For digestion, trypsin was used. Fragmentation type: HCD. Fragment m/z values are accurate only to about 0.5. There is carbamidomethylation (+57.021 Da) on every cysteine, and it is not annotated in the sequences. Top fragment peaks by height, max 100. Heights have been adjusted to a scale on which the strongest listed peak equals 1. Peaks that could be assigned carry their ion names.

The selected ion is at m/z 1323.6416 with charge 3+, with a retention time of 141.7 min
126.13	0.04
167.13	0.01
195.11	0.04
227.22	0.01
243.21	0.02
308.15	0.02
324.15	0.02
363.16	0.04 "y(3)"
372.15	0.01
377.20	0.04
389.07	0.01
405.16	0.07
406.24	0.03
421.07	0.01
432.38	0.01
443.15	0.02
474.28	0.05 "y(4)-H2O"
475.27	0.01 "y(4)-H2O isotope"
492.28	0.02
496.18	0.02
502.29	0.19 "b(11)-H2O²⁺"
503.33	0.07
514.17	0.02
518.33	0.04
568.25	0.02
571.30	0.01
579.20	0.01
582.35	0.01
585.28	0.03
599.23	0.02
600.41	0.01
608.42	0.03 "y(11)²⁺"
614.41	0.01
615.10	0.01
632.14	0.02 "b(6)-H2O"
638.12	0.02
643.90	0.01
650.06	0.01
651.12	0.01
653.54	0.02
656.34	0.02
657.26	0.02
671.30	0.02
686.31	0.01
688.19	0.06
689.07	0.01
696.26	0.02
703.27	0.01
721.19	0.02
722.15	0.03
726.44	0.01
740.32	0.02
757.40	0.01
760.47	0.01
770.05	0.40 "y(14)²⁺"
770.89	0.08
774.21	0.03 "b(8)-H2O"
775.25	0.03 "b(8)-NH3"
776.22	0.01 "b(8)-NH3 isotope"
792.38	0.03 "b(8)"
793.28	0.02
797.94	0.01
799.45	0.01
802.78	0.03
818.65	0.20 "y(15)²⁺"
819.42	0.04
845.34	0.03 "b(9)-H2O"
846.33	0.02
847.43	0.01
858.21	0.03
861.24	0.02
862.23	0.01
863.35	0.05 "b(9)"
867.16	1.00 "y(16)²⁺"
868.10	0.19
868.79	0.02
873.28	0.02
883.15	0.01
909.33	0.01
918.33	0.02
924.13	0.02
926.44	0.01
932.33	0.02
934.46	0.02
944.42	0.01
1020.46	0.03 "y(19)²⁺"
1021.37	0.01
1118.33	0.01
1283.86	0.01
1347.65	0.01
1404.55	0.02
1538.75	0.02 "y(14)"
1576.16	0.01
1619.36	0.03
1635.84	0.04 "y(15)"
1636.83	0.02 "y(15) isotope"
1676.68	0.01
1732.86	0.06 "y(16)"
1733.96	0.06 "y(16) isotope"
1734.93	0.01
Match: SM[+15.9949]TNEAAAASAAAAAATEEPPPPLPPPPEPISTEPVETSR
Conf.: probable
Formula: C170H270N44O63S | Calculated monoisotopic mass: 3967.8997 Da | Precursor mass error: +0.8 ppm | Bonds covered: 8 of 39 | Neutral mass: 3967.903 Da